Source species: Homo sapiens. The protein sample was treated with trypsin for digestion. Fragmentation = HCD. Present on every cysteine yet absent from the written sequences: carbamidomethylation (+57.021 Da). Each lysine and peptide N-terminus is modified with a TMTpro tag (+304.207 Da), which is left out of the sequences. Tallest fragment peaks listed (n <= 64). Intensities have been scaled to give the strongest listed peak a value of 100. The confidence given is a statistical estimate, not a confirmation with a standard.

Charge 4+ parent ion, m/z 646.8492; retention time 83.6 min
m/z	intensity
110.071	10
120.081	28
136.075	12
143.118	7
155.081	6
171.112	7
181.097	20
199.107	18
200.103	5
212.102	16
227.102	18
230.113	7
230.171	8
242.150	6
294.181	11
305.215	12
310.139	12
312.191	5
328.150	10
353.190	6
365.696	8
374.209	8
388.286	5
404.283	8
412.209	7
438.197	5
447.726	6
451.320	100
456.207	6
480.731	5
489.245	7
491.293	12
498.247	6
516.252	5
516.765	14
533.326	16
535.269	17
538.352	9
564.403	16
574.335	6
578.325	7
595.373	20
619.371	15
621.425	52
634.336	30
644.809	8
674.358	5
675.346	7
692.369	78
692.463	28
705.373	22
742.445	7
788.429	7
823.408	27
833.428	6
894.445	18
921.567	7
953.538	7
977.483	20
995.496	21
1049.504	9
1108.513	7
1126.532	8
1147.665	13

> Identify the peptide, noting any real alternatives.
{"WSNMATMPTLPETQAGIK": 0.99}

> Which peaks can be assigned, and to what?
451.320 [y1] | 564.403 [y2] | 621.425 [y3] | 692.463 [y4] | 921.567 [y6] | 1147.665 [y8] | 574.335 [y8²⁺] | 491.293 [b1] | 578.325 [b2] | 692.369 [b3] | 823.408 [b4] | 894.445 [b5] | 995.496 [b6] | 1126.532 [b7] | 674.358 [b3-H2O] | 675.346 [b3-NH3] | 977.483 [b6-H2O] | 1108.513 [b7-H2O] | 143.118 [int GI-CO] | 171.112 [int GI] | 181.097 [int PT-H2O] | 199.107 [int PT] | 200.103 [int QA] | 212.102 [int TQ-H2O] | 227.102 [int PE] | 230.113 [int TQ] | 242.150 [int AGI] | 294.181 [int PTL-H2O] | 310.139 [int PET-H2O] | 312.191 [int PTL] | 328.150 [int PET] | 456.207 [int PETQ] | 305.215 [tag ion]

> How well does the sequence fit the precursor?
That is an error of -0.4 ppm, since the calculated m/z is 646.8494.

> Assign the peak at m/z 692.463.
That's y4 at m/z 692.463, in other words the last 4 residues (AGIK), charge 1+.

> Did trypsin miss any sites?
There are none.

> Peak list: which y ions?
y1, y2, y3, y4, y6 and y8.